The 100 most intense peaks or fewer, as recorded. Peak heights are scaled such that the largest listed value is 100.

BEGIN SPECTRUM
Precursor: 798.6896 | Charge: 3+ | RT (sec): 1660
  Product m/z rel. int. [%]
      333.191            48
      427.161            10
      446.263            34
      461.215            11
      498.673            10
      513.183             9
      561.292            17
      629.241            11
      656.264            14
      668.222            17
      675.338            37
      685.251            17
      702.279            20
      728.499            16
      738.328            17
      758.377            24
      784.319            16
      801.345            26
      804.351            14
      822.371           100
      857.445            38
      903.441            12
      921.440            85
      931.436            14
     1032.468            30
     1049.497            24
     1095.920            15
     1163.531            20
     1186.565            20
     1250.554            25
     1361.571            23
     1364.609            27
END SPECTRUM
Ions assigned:
446.263: y4
561.292: y5
675.338: y6
822.371: y7
921.440: y8
461.215: y8²⁺
1049.497: y9
1163.531: y10
1250.554: y11
1364.609: y12
702.279: b7
801.345: b8
758.377: y7-CH4SO
804.351: y7-H2O
857.445: y8-CH4SO
903.441: y8-H2O
1032.468: y9-NH3
738.328: y13-NH3²⁺
685.251: b7-NH3
784.319: b8-NH3
Assignment: TAENNGDVTQNSNQVM(+15.99)NDIGEK - 0.99
Chemical formula: C93H152N30O42S | Precursor error: +2.9 ppm | Intensity explained: 74% | Cleavages seen: 11 of 21 | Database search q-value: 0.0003 | Measured neutral mass: 2393.047 Da | Order not fixed by the main ion series: T1-D7, T9-Q10, I19-K22

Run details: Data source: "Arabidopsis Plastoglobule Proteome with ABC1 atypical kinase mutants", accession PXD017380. Species of origin: Arabidopsis thaliana. Proteins were digested with trypsin. The mass spectrometer used for acquisition was Q Exactive.